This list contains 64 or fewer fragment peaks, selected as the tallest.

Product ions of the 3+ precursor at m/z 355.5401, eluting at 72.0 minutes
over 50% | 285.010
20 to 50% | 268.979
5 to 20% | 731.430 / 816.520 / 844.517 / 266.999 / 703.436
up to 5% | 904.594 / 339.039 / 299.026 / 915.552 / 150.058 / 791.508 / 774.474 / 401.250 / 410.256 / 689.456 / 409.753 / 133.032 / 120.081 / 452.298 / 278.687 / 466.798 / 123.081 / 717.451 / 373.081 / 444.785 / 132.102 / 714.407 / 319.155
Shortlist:
#1 RRATVFLAM [90%]
Theoretical neutral mass: 1063.5961 Da
Matched intensity: 17%
Bond coverage: 3 of 8
Taxon: Homo sapiens
Neutral mass: 1063.598 Da
Residues whose order the peaks leave open: R1-F6
Annotation: imm. F (120.081); y1 (150.058); a6 (703.436); b6-NH3 (714.407); b6 (731.430); a7 (816.520); b7 (844.517); b8 (915.552)

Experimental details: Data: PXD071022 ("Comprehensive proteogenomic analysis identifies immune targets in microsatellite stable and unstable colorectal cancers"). Organism(s): Homo sapiens. Sample details: material: primary tumor tissue (colon); clinical group: colorectal adenocarcinoma; extract: HLA class I peptides (W6/32 immunoprecipitation). These are peptides measured without any protease digest. Note that the instrument was Orbitrap Ascend.